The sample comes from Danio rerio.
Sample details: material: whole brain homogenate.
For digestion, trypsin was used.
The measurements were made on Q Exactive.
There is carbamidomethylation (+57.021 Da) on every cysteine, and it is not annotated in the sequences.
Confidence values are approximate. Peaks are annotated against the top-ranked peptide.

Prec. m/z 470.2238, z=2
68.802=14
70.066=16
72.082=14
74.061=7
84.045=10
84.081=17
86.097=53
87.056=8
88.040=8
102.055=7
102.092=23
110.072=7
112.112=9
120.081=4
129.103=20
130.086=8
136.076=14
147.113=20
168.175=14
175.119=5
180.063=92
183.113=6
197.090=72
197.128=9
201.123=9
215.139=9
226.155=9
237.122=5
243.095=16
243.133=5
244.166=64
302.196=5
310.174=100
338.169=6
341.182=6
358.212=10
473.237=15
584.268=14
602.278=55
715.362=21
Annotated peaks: 147.113 -> y1 +K; 310.174 -> y2 +Y; 129.103 -> y1-H2O; 130.086 -> y1-NH3; 87.056 -> a1; 74.061 -> imm T; 84.045 -> imm E-H2O; 84.081 -> imm K-NH3; 86.097 -> imm L/I; 88.040 -> imm D; 102.055 -> imm E; 136.076 -> imm Y
Peptide candidates:
- NGDTLEYK, 90%
Theoretical neutral mass: 938.4345 Da | Precursor error: -1.6 ppm | Organism: Danio rerio | Order not shown by the fragments: N1-E6